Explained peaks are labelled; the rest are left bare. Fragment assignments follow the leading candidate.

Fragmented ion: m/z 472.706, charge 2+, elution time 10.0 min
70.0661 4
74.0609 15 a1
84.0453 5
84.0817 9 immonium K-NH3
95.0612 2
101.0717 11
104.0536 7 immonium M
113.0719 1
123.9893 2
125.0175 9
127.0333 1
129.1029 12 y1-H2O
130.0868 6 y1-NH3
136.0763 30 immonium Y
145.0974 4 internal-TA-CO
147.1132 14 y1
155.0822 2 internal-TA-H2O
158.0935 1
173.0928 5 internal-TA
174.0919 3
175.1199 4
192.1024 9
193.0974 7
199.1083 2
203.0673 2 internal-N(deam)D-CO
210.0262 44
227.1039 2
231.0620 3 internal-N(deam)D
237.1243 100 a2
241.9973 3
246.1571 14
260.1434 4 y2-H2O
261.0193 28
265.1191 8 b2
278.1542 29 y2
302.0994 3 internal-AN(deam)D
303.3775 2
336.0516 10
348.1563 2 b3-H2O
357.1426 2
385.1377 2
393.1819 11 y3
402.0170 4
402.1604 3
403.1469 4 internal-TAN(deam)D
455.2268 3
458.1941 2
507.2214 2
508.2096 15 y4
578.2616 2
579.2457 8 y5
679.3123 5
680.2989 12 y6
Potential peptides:
  TYTAN(deam)DMK	confident
Mods: deamidation on N5 | Chemical formula: C39H61N9O16S | Calculated mass: 943.3957 Da | Explained intensity: 62% | Bonds covered: 6 of 7 | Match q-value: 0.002 | Neutral mass: 943.397 Da | Residues the ladder does not order: T1-Y2

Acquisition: The enzyme used for digestion was trypsin. Precursors were fragmented using HCD; instrument: Q Exactive HF.